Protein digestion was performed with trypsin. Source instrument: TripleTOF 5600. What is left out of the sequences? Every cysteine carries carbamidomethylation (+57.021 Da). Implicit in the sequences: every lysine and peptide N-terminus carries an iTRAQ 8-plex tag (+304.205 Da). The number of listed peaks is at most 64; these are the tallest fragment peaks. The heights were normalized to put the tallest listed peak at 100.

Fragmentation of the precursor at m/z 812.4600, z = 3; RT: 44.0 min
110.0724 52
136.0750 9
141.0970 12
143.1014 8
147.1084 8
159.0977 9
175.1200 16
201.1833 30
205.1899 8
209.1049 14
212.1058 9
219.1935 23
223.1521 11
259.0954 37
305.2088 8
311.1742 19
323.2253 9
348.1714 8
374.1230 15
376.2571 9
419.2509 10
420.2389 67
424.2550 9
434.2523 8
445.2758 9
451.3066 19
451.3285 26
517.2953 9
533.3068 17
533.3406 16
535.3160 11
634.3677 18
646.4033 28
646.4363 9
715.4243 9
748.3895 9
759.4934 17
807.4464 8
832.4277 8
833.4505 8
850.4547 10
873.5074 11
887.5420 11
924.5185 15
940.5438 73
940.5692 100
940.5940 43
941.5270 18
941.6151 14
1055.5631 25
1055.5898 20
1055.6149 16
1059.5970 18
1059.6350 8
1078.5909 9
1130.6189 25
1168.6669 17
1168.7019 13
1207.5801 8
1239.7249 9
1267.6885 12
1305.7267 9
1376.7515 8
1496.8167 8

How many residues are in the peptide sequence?
A total of 19 residues.

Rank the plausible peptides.
N(deam)LILQGDAHIDPNVLQLTR, probability 0.99

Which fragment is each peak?
940.57 [y8], 420.24 [b1], 110.07 [Imm-H], 646.40 [b3], 1130.62 [b8], 1055.59 [y9], 1059.60 [b7], 1168.67 [y10], 759.49 [b4], 175.12 [y1], 1267.69 [b9], 887.54 [b5], 1305.73 [y11], 424.26 [PNVL internal], 1376.75 [y12]

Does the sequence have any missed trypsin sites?
None were missed.